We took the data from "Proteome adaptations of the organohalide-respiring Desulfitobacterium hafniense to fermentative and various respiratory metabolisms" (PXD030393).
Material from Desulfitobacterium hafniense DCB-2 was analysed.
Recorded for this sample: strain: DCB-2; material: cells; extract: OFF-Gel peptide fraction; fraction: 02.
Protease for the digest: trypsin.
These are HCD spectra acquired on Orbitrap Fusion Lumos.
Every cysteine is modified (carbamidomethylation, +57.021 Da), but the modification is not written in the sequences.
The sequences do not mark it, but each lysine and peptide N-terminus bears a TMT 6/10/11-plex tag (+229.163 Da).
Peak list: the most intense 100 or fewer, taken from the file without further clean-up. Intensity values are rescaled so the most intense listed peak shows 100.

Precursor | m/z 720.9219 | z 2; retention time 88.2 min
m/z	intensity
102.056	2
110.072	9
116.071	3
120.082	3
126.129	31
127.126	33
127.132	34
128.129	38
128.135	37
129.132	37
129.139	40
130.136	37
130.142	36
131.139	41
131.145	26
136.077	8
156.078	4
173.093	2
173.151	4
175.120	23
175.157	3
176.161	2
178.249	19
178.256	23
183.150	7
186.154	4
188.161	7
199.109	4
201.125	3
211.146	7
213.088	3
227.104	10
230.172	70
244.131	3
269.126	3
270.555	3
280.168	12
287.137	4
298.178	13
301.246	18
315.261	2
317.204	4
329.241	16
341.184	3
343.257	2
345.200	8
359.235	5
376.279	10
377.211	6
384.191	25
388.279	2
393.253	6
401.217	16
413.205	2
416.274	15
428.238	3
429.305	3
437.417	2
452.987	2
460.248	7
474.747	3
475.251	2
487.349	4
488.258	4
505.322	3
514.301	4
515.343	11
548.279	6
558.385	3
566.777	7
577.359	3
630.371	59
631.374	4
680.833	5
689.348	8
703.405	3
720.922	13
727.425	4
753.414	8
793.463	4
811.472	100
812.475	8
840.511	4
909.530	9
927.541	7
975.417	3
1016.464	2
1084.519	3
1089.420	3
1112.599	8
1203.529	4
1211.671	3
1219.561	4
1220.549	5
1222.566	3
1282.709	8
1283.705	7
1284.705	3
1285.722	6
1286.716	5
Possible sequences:
1. VSVDPISIPER, secure
Molecular formula: C61[13C]4H110N15[15N]O20; Precursor mass error: +7.3 ppm; Intensity explained: 76%; Backbone bonds with an ion: 9 of 10; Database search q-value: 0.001; From protein: Bifunctional NAD(P)H-hydrate repair enzyme (nnrD, B8G279); Residues: 212-222; Measured neutral mass: 1439.829 Da; Order not fixed by the main ion series: P9-E10
Assigned peaks: 102.056 imm(E), 126.129 reporter ion, 127.126 reporter ion, 127.132 reporter ion, 128.129 reporter ion, 128.135 reporter ion, 129.132 reporter ion, 129.139 reporter ion, 130.136 reporter ion, 130.142 reporter ion, 131.139 reporter ion, 131.145 reporter ion, 175.120 y1, 183.150 internal PI-28, 199.109 internal PE-28, 201.125 internal IS, 211.146 internal PI, 213.088 internal DP, 227.104 internal PE, 230.172 cleaved tag, 280.168 internal PIS-18, 287.137 y2-17, 298.178 internal PIS, 301.246 a1, 329.241 b1, 384.191 y3-17, 388.279 a2, 401.217 y3, 413.205 internal DPIS, 416.274 b2, 487.349 a3, 514.301 y4, 515.343 b3, 630.371 b4, 631.374 b4+i, 720.922 precursor^2, 727.425 b5, 793.463 y7-18, 811.472 y7, 812.475 y7+i, 840.511 b6, 909.530 b7-18, 927.541 b7, 1112.599 y10